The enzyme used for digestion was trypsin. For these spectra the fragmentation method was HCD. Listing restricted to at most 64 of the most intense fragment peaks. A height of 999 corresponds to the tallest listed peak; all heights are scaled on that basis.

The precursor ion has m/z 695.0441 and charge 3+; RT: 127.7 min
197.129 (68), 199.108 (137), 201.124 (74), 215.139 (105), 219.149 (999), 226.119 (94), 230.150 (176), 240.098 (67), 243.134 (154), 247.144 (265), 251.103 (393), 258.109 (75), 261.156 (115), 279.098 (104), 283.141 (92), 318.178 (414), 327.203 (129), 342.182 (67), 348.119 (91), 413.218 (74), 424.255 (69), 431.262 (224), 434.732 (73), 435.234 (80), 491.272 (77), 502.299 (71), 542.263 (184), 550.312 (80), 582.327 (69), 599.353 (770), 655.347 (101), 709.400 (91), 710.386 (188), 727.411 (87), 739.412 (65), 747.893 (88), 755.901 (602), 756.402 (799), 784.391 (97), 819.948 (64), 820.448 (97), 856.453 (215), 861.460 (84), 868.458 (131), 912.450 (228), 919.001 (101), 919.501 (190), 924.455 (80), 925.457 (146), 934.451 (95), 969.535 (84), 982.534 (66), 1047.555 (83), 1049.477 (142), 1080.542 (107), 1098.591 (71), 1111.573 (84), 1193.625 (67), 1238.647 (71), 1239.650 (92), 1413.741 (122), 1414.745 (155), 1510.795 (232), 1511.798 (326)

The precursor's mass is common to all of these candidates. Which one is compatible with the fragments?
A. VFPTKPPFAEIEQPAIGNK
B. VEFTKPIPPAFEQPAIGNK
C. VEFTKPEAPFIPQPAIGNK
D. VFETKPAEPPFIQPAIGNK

Answer: A
Matched fragment ions of the b and y series: 15 for A, 7 for B, 6 for C and 8 for D.

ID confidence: 0.99
Peak annotations:
199.11 int. PT
215.14 int. EI-CO
219.15 a2
226.12 int. QP
230.15 int. TK
240.10 int. EQ-H2O
243.13 int. EI
247.14 b2
258.11 int. EQ
261.16 y2
318.18 y3
327.20 int. PTK
342.18 int. PPF
413.22 int. PPFA
424.26 int. PTKP
431.26 y4
502.30 y5
542.26 int. PPFAE
582.33 y6-NH3
599.35 y6
655.35 int. PPFAEI
710.39 y7-NH3
727.41 y7
755.90 y14++
756.40 y14++ iso1
819.95 y15++
820.45 y15++ iso1
856.45 y8
861.46 y16-H2O++
919.00 y17++
919.50 y17++ iso1
969.54 y9
1098.59 y10
1413.74 y13
1414.75 y13 iso1
1510.80 y14
1511.80 y14 iso1